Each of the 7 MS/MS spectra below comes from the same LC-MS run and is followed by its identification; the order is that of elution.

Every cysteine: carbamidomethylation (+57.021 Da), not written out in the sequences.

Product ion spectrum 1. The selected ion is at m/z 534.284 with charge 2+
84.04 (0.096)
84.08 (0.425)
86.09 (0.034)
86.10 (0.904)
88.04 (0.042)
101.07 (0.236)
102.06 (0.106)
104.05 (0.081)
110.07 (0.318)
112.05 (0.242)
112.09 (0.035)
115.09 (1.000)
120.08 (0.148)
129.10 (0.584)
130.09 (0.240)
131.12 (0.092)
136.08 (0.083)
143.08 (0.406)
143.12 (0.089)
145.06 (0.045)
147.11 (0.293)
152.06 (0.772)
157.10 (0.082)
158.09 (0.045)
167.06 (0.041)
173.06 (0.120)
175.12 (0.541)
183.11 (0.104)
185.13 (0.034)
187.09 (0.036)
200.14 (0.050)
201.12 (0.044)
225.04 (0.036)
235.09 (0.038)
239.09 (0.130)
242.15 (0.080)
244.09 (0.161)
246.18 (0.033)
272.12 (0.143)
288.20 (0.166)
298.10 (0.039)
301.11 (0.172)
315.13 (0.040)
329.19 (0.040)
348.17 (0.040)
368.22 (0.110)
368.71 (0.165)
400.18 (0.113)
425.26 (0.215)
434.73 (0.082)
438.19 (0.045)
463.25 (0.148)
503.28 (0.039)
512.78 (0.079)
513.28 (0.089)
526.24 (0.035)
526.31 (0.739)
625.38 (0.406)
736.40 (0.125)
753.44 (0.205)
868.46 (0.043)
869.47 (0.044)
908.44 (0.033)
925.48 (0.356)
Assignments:
115.09: a1
86.10: immonium L/I
526.31: y4
175.12: y1
143.08: b1
625.38: y5
925.48: y8
110.07: immonium H
101.07: immonium Q
425.26: y3
753.44: y6
301.11: GDQ internal
288.20: y2
368.71: y6-NH3^2
244.09: DQ internal
463.25: y8^2
736.40: y6-NH3
173.06: GD internal
400.18: GDQV internal
368.22: y6-H2O^2
183.11: VT-H2O internal
84.04: immonium Q-NH3
434.73: y7^2
145.06: GD-CO internal
158.09: y1-NH3
869.47: y7 isotope
201.12: VT internal
868.46: y7
88.04: immonium D
315.13: b3
112.09: immonium R-NH3
Assignment: (+43.01)-VGDQVTHIR
P(correct): 99%
Modifications: carbamylation on the N-terminus | Calculated mass: 1066.5520 Da | From protein: Tyrosine-protein phosphatase non-receptor type 6 (PTPN6, P29350) | Location: 45-53

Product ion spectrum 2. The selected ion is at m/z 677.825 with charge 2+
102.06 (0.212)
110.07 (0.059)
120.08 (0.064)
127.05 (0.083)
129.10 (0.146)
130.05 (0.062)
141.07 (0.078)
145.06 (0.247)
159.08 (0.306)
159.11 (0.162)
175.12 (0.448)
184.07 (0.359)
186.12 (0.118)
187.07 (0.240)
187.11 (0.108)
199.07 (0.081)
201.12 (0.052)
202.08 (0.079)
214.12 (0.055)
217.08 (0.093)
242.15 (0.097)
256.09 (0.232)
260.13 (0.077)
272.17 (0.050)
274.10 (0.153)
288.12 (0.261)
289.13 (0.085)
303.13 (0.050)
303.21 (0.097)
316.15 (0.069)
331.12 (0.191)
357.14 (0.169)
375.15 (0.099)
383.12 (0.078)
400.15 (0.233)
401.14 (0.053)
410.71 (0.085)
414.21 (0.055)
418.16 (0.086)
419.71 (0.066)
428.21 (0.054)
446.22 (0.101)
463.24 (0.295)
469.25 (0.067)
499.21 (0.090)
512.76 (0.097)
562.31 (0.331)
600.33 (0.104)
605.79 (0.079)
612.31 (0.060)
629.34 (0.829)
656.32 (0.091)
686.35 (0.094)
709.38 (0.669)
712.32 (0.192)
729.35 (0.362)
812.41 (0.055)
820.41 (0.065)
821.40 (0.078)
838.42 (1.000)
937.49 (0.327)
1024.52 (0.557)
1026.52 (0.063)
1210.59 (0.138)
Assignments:
838.42: y6
709.38: y5
1024.52: y8
175.12: y1
184.07: b2-H2O
562.31: y4
937.49: y7
159.08: GE-CO internal
463.24: y3
145.06: b1
187.07: GE internal
400.15: b4-H2O
256.09: GES-H2O internal
102.06: immonium E
331.12: b3
159.11: SV-CO internal
274.10: GES internal
1210.59: y10
187.11: SV internal
446.22: y3-NH3
303.21: y2
512.76: y8^2
217.08: ES internal
499.21: b5-H2O
418.16: b4
289.13: CK internal
410.71: y6-H2O^2
199.07: ES-H2O internal
605.79: y10^2
202.08: b2
821.40: y6-NH3
316.15: ESV internal
469.25: y7^2
419.71: y6^2
820.41: y6-H2O
120.08: immonium F
303.13: a3
Assignment: (+43.01)-TGESVEFVCKR
P(correct): 99%
Modifications: carbamylation on the N-terminus | Calculated mass: 1353.6347 Da | From protein: Complement factor H (CFH, P08603) | Location: 1193-1203

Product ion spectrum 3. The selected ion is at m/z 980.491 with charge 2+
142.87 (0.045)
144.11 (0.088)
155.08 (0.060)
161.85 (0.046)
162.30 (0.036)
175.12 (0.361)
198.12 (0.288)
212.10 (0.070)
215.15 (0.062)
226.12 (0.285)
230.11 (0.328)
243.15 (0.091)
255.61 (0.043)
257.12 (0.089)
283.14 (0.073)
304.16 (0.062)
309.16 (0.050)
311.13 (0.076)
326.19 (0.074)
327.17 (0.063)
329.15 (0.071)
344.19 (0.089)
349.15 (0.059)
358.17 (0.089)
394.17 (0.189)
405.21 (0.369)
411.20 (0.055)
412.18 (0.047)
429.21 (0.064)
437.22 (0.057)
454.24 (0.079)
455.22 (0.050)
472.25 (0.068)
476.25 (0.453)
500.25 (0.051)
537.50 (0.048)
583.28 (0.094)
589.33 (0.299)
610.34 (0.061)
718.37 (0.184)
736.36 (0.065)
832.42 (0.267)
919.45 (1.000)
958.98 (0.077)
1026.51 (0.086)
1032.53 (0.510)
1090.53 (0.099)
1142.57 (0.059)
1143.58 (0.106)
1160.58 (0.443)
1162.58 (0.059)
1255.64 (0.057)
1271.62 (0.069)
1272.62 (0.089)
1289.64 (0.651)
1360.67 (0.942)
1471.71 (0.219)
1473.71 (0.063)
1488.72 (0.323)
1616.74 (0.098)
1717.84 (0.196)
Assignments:
919.45: y8
1360.67: y12
1289.64: y11
1032.53: y9
476.25: y4
1160.58: y10
405.21: y3
175.12: y1
230.11: TQ internal
1488.72: y13
589.33: y5
226.12: b2-NH3
832.42: y7
1471.71: y13-NH3
1717.84: y15
718.37: y6
1143.58: y10-NH3
583.28: b5-NH3
243.15: b2
344.19: b3
1272.62: y11-NH3
358.17: TQQ internal
257.12: QQ internal
144.11: a1
454.24: b4-H2O
311.13: QAE-H2O internal
326.19: b3-H2O
329.15: QAE internal
212.10: TQ-H2O internal
1271.62: y11-H2O
472.25: b4
736.36: y13-NH3^2
429.21: ATQQ internal
327.17: b3-NH3
215.15: a2
304.16: y2
1142.57: y10-H2O
455.22: b4-NH3
Assignment: (+43.01)-KATQQAEQLSNELATER
P(correct): 99%
Modifications: carbamylation on the N-terminus | Calculated mass: 1958.9657 Da | From protein: Myosin-11 (MYH11, P35749) | Location: 1761-1777

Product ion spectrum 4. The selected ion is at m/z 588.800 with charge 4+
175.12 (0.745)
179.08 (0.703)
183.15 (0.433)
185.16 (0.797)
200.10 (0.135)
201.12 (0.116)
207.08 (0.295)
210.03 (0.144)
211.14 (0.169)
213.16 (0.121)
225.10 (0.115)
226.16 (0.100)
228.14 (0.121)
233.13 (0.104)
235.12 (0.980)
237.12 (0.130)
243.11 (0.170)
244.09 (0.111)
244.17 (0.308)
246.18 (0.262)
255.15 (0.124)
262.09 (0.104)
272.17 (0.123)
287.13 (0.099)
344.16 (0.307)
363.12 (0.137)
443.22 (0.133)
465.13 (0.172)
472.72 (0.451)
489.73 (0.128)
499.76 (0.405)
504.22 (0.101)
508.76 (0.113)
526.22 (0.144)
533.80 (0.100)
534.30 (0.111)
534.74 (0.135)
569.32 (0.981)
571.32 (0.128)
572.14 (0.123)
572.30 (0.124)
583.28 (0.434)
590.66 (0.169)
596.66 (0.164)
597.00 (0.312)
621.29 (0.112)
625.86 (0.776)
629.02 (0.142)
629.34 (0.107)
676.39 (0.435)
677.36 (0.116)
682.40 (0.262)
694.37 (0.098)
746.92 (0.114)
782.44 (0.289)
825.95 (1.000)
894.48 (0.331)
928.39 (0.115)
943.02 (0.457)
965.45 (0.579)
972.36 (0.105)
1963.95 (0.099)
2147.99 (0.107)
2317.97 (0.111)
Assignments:
825.95: y15^2
569.32: y10^2
235.12: PH internal
625.86: y11^2
175.12: y1
179.08: a1
943.02: y17^2
676.39: y6
894.48: y16^2
597.00: y16^3 isotope
207.08: b1
782.44: y14^2
682.40: y12^2
596.66: y16^3
629.02: y17^3
255.15: y2-NH3
272.17: y2
225.10: HS internal
746.92: y13^2
534.30: y9^2 isotope
262.09: TC internal
533.80: y9^2
Assignment: (+43.01)-YTCPHSAEILAAYRPAVHPR
P(correct): 99%
Modifications: carbamylation on the N-terminus | Calculated mass: 2351.1593 Da | From protein: Chloride intracellular channel protein 3 (CLIC3, O95833) | Location: 217-236

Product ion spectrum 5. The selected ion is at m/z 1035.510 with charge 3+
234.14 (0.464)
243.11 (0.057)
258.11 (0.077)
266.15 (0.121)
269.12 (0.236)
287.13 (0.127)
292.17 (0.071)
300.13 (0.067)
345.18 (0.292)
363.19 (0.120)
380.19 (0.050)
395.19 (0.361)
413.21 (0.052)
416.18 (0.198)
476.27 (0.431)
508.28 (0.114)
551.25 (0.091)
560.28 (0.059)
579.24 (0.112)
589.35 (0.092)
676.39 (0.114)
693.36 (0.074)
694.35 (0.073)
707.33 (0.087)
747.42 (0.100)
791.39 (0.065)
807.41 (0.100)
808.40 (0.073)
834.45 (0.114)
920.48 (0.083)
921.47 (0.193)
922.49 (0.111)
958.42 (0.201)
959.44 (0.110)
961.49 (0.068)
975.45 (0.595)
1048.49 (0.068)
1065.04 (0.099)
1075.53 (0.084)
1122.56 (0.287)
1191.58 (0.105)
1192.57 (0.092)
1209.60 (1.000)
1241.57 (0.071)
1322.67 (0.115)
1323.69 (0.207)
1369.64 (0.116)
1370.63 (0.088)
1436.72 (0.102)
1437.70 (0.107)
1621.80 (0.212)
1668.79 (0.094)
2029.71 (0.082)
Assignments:
1209.60: y12
975.45: b9
234.14: y2
476.27: y4
395.19: PPAE internal
345.18: y3-H2O
1122.56: y11
269.12: b3-H2O
1621.80: y16
958.42: b9-NH3
416.18: b4
287.13: b3
266.15: PPA internal
363.19: y3
1369.64: b13
1322.67: y13
508.28: PPAEI internal
834.45: y8
676.39: y6
579.24: b5
1191.58: y12-H2O
1436.72: y14
747.42: y7
1065.04: y21^2
589.35: y5
1192.57: y12-NH3
707.33: b6
258.11: QE internal
292.17: YK internal
300.13: GQN internal
243.11: QN internal
413.21: IGQN internal
380.19: NPPA internal
Assignment: TGQEYKPGNPPAEIGQNISSNSSASILESK as its M+1 isotope
P(correct): 90%
Modifications: none | Calculated mass: 3102.5106 Da | From protein: Bifunctional glutamate/proline--tRNA ligase (EPRS1, P07814) | Location: 795-824

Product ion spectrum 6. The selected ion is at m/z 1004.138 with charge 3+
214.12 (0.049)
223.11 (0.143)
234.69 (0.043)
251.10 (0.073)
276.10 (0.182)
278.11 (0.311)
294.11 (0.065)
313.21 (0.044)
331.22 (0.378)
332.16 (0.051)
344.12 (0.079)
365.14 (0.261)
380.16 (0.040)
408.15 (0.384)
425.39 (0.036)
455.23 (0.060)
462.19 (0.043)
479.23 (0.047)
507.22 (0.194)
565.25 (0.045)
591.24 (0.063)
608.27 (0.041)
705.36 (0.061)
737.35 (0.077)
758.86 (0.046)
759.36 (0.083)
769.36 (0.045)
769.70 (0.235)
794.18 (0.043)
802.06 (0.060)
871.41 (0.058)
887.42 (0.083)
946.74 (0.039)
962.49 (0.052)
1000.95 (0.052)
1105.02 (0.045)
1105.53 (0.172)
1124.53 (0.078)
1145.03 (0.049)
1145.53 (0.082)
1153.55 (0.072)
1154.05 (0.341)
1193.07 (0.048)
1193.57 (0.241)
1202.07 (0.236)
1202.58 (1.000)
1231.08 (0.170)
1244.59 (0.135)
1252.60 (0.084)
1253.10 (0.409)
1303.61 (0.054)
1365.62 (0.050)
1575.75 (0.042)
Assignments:
408.15: b3
331.22: y2
1193.57: y19-NH3^2
1202.07: y19^2
507.22: b4
276.10: b2-H2O
1252.60: y20^2
759.36: y11^2 isotope
1145.53: y18-NH3^2 isotope
1124.53: b10-NH3
1153.55: y18^2
294.11: b2
591.24: b5-NH3
705.36: y5-H2O
1145.03: y18-NH3^2
1193.07: y19-H2O^2
479.23: a4
758.86: y11^2
1105.02: y17^2
313.21: y2-H2O
608.27: b5
380.16: a3
Assignment: (+43.01)-SYNVTPPPIEESHPYYQEIYNDRR
P(correct): 90%
Modifications: carbamylation on the N-terminus | Calculated mass: 3009.3893 Da | From protein: Bisphosphoglycerate mutase (BPGM, P07738) | Location: 118-141

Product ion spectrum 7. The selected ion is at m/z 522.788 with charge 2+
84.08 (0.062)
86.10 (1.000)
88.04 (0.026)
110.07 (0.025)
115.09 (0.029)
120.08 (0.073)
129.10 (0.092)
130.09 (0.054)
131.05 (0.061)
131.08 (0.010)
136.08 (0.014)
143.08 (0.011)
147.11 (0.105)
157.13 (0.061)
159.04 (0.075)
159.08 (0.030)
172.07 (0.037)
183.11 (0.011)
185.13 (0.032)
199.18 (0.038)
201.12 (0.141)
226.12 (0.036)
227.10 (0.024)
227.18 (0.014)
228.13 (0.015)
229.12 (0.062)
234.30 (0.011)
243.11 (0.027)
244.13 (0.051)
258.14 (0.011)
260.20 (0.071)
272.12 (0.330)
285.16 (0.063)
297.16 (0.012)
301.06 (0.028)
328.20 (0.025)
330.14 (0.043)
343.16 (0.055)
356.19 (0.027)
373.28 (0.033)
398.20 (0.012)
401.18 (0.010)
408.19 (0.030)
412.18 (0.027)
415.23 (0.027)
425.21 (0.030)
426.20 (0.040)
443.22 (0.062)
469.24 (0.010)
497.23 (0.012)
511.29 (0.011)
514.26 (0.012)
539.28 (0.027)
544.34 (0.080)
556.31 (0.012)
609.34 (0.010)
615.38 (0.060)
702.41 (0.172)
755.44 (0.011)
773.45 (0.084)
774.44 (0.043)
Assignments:
86.10: immonium L/I
272.12: b2
702.41: y7
147.11: y1
129.10: y1-H2O
773.45: y8
544.34: y5
159.04: b1
260.20: y2
285.16: GNL internal
84.08: immonium K-NH3
131.05: a1
157.13: LA-CO internal
615.38: y6
343.16: b3
130.09: y1-NH3
244.13: a2
330.14: SAGN internal
199.18: LL-CO internal
172.07: GN internal
373.28: y3
185.13: LA internal
159.08: AS internal
243.11: AGN internal
356.19: AGNL internal
412.18: b4-H2O
88.04: immonium D
228.13: NL internal
227.18: LL internal
755.44: y8-H2O
131.08: AS-CO internal
Assignment: (+43.01)-DLASAGNLLK
P(correct): 99%
Modifications: carbamylation on the N-terminus | Calculated mass: 1043.5611 Da | From protein: Spectrin alpha chain, erythrocytic 1 (SPTA1, P02549) | Location: 1638-1647

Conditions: Sample organism: Homo sapiens. Recorded for this sample: material: lung tissue; clinical group: adjacent non-tumor lung; method: label-free LC-MS/MS, Q Exactive, basic reversed-phase fractionation; fraction: bRPLC fraction 04. For digestion, trypsin was used. Fragmented using HCD.